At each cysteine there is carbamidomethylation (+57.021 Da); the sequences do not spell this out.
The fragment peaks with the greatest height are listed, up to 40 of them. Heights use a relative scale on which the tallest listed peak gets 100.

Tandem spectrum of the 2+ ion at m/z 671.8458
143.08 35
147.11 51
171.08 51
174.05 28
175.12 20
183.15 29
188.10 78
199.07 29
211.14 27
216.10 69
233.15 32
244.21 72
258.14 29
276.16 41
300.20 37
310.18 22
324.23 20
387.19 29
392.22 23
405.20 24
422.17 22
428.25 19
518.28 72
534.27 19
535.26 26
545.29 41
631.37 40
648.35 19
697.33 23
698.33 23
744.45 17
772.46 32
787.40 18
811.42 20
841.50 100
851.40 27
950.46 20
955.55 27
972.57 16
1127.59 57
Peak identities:
147.11,y_1
276.16,y_2
405.20,y_3
518.28,y_4
631.37,y_5
744.45,y_6
841.50,y_7
955.55,y_8
1127.59,y_10
216.10,b_2
258.14,y_2-H2O
387.19,y_3-H2O
199.07,b_2-NH3
188.10,a_2
183.15,int PL-CO
211.14,int PL
324.23,int PLI
Likeliest peptide: NTGDNPLIIEEK
Conf.: 99%
Modified residues: none
Molecular formula: C57H95N15O22
Backbone bonds with an ion: 9 of 11
Protein: Wntless-like transmembrane domain-containing protein (EHI_049350, C4LUD7)
Precursor neutral mass: 1341.677 Da
Residues whose order the peaks leave open: N1-T2, G3-D4

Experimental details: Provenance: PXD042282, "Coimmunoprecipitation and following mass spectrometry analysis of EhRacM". The biological material was derived from Entamoeba histolytica HM-1:IMSS. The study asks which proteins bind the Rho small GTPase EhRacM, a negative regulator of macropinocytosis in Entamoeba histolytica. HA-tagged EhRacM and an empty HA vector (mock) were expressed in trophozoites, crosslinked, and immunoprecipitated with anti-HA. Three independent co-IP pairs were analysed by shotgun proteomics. Sample details: strain: HM-1:IMSS; material: trophozoites; genotype: empty vector (pEhEx-HA mock); treatment: DSP crosslinking; medium: BIS medium; extract: anti-HA co-immunoprecipitation eluate. Peptides were generated by digestion with trypsin. Data acquired on Orbitrap Fusion Lumos.